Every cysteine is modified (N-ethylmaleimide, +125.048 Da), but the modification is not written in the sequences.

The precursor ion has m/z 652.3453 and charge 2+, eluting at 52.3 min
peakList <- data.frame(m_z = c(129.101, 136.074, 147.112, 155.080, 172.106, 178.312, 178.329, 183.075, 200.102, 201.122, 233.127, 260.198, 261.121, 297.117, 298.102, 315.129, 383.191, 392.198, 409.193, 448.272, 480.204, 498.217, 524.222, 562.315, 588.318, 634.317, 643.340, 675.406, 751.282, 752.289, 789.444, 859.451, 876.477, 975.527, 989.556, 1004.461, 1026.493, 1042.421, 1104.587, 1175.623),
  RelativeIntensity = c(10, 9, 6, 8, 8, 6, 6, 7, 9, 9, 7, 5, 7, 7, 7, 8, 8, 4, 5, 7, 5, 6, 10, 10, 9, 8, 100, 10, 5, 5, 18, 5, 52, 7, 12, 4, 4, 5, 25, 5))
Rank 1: QADLSNLNSTLK
Match confidence: confident
Chemical formula: C54H94N16O21
Calculated monoisotopic mass: 1302.6779 Da
Precursor mass error: -1.5 ppm
Neutral mass: 1302.676 Da
Cleavage: one end was not made by the enzyme
Residues the ladder does not order: S9-T10
Fragment assignments: 129.101 (y1-H2O), 147.112 (y1), 172.106 (a2), 183.075 (b2-NH3), 200.102 (b2), 201.122 (internal LS), 260.198 (y2), 297.117 (b3-H2O), 298.102 (b3-NH3), 315.129 (b3), 448.272 (y4), 498.217 (b5-NH3), 562.315 (y5), 588.318 (y11²⁺), 643.340 (prec-H2O²⁺), 675.406 (y6), 789.444 (y7), 859.451 (y8-NH3), 876.477 (y8), 989.556 (y9), 1026.493 (b10-H2O), 1104.587 (y10), 1175.623 (y11)

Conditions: The study's record names Yarrowia lipolytica and Rhodotorula toruloides. Sample conditions: strain: IFO0880; material: cells; method: label-free data-dependent acquisition, Orbitrap Fusion Lumos. Peptides were produced with trypsin as the protease. Fragmented by HCD.